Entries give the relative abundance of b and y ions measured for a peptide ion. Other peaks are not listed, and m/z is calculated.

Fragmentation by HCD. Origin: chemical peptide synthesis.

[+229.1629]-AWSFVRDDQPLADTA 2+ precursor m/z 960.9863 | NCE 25
301.207 = 90 (b1) | 487.287 = 40 (b2) | 546.295 = 30 (b7^2+) | 574.319 = 30 (b3)
587.304 = 150 (y6) | 603.809 = 210 (b8^2+) | 667.838 = 110 (b9^2+) | 715.362 = 110 (y7)
716.365 = 70 (b10^2+) | 772.907 = 180 (b11^2+) | 808.425 = 270 (b12^2+) | 820.456 = 50 (b5)
865.939 = 1000 (b13^2+) | 916.462 = 340 (b14^2+) | 1091.583 = 30 (b7) | 1206.610 = 170 (b8)
1334.669 = 90 (b9) | 1434.686 = 40 (y13) | 1620.765 = 40 (y14)

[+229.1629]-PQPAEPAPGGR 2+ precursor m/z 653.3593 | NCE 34
175.119 = 260 (y1) | 229.130 = 110 (y5^2+) | 232.140 = 10 (y2) | 289.162 = 20 (y3)
327.223 = 10 (b1) | 386.215 = 190 (y4) | 455.282 = 620 (b2) | 457.252 = 20 (y5)
554.305 = 1000 (y6) | 623.371 = 120 (b4) | 683.347 = 60 (y7) | 752.414 = 610 (b5)
754.384 = 50 (y8) | 849.467 = 80 (b6) | 851.437 = 640 (y9) | 920.504 = 340 (b7)
979.496 = 80 (y10) | 1074.578 = 30 (b9)

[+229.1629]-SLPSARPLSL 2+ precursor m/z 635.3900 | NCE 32
132.102 = 20 (y1) | 219.134 = 140 (y2) | 317.202 = 580 (b1) | 332.218 = 20 (y3)
421.258 = 1000 (b6^2+) | 429.271 = 270 (y4) | 430.286 = 920 (b2) | 469.785 = 20 (b7^2+)
526.327 = 110 (b8^2+) | 527.339 = 40 (b3) | 569.843 = 220 (b9^2+) | 585.372 = 20 (y5)
614.371 = 160 (b4) | 656.409 = 30 (y6) | 685.408 = 90 (b5) | 743.441 = 30 (y7)
840.494 = 500 (y8) | 841.509 = 270 (b6) | 953.578 = 110 (y9)

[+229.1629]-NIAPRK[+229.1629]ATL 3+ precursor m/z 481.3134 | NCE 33
132.102 = 118 (y1) | 233.150 = 129 (y2) | 304.187 = 35 (y3) | 344.213 = 318 (b1)
391.248 = 141 (b5^2+) | 457.297 = 1000 (b2) | 457.803 = 106 (y6^2+) | 493.321 = 200 (y7^2+)
528.334 = 647 (b3) | 549.863 = 294 (y8^2+) | 625.387 = 35 (b4) | 661.445 = 141 (y4)

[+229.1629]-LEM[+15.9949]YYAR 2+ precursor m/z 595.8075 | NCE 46
175.119 = 1000 (y1) | 246.156 = 130 (y2) | 343.254 = 470 (b1) | 409.219 = 80 (y3)
472.297 = 640 (b2) | 572.283 = 130 (y4) | 619.332 = 110 (b3) | 782.396 = 30 (b4)

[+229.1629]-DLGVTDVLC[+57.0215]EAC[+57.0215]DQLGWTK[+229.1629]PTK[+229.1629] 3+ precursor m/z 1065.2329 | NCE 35
345.197 = 410 (b1) | 376.276 = 600 (y1) | 458.281 = 220 (b2) | 466.321 = 100 (y4^2+)
515.303 = 340 (b3) | 516.845 = 110 (y5^2+) | 574.376 = 860 (y3) | 609.884 = 170 (y6^2+)
614.371 = 350 (b4) | 638.395 = 310 (y7^2+) | 694.937 = 90 (y8^2+) | 715.419 = 160 (b5)
758.966 = 290 (y9^2+) | 816.480 = 80 (y10^2+) | 830.446 = 1000 (b6) | 896.495 = 90 (y11^2+)
929.514 = 560 (b7) | 931.634 = 280 (y4) | 932.014 = 140 (y12^2+) | 1032.682 = 280 (y5)
1042.598 = 470 (b8) | 1076.550 = 130 (y14^2+) | 1202.629 = 150 (b9) | 1218.761 = 140 (y6)
1275.782 = 460 (y7) | 1290.664 = 80 (y18^2+) | 1331.671 = 160 (b10) | 1388.867 = 100 (y8)
1402.708 = 160 (b11) | 1516.925 = 80 (y9) | 1677.766 = 140 (b13) | 1805.825 = 70 (b14)

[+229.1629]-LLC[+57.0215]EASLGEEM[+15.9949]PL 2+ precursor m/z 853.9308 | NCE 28
229.155 = 1000 (y2) | 343.254 = 20 (b1) | 376.190 = 110 (y3) | 456.338 = 20 (b2)
505.233 = 30 (y4) | 745.412 = 50 (b4) | 816.449 = 100 (b5) | 903.481 = 150 (b6)
1016.565 = 230 (b7) | 1073.586 = 110 (b8) | 1202.629 = 120 (b9) | 1331.671 = 230 (b10)
1478.707 = 380 (b11)

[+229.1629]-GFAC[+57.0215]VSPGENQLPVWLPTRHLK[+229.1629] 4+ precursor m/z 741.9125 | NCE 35
287.192 = 10 (b1) | 365.240 = 10 (y7^3+) | 376.276 = 170 (y1) | 434.260 = 50 (b2)
489.360 = 30 (y2) | 490.814 = 60 (y6^2+) | 505.297 = 100 (b3) | 547.356 = 50 (y7^2+)
626.419 = 30 (y3) | 640.395 = 130 (y8^2+) | 665.328 = 250 (b4) | 705.407 = 60 (y16^3+)
734.418 = 20 (y17^3+) | 738.456 = 1000 (y10^2+) | 764.396 = 220 (b5) | 767.441 = 20 (y18^3+)
794.998 = 150 (y11^2+) | 851.428 = 420 (b6) | 916.049 = 80 (y13^2+) | 980.620 = 90 (y6)
1005.503 = 30 (b8) | 1009.081 = 40 (y15^2+) | 1057.607 = 120 (y16^2+) | 1093.704 = 20 (y7)
1101.123 = 20 (y17^2+) | 1134.545 = 60 (b9) | 1248.588 = 20 (b10) | 1279.784 = 30 (y8)
1376.647 = 10 (b11) | 1475.905 = 30 (y10)